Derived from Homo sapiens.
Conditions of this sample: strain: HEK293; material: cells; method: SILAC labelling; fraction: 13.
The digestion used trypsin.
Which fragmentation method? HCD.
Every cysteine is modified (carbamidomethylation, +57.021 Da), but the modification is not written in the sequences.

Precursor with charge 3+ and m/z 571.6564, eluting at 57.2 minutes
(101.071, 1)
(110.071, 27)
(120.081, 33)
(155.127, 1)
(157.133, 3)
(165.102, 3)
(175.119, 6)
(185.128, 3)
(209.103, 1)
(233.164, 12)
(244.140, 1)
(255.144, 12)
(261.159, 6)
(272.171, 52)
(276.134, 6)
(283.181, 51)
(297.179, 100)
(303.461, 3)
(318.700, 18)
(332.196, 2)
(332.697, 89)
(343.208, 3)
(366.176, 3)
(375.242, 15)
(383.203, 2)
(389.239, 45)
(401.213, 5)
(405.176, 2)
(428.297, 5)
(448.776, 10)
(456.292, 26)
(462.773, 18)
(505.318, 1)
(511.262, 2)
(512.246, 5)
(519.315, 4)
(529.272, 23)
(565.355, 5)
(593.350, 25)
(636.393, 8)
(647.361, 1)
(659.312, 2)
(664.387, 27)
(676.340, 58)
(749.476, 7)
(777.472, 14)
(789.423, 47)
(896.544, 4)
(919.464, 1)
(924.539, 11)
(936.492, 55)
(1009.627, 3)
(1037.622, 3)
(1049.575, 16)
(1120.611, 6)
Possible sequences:
* SRVLHALFLFQEPR (99%)
Error: -2.8 ppm; Intensity explained: 88%; Bonds covered: 12 of 13; Protein match: Protein TASOR (TASOR, Q9UK61); Protein's organism: Homo sapiens
Peak identities: [(175.12, "y1 +R"), (272.17, "y2 +P"), (401.21, "y3 +E"), (529.27, "y4 +Q"), (676.34, "y5 +F"), (789.42, "y6 +L"), (936.49, "y7 +F"), (1049.58, "y8 +L"), (1120.61, "y9 +A"), (244.14, "b2 +SR"), (343.21, "b3 +V"), (456.29, "b4 +L"), (593.35, "b5 +H"), (297.18, "b5 2+"), (664.39, "b6 +A"), (332.70, "b6 2+"), (777.47, "b7 +L"), (389.24, "b7 2+"), (924.54, "b8 +F"), (462.77, "b8 2+"), (1037.62, "b9 +L"), (519.32, "b9 2+"), (255.14, "y2-NH3"), (383.20, "y3-H2O"), (511.26, "y4-H2O"), (512.25, "y4-NH3"), (659.31, "y5-NH3"), (919.46, "y7-NH3"), (647.36, "b6-NH3"), (428.30, "a4"), (565.36, "a5"), (636.39, "a6"), (749.48, "a7"), (896.54, "a8"), (1009.63, "a9"), (157.13, "internal AL-CO"), (185.13, "internal AL"), (209.10, "internal HA"), (233.16, "internal LF-CO"), (261.16, "internal LF"), (276.13, "internal FQ"), (332.20, "internal ALF"), (405.18, "internal FQE"), (101.07, "Imm-Q"), (110.07, "Imm-H"), (120.08, "Imm-F")]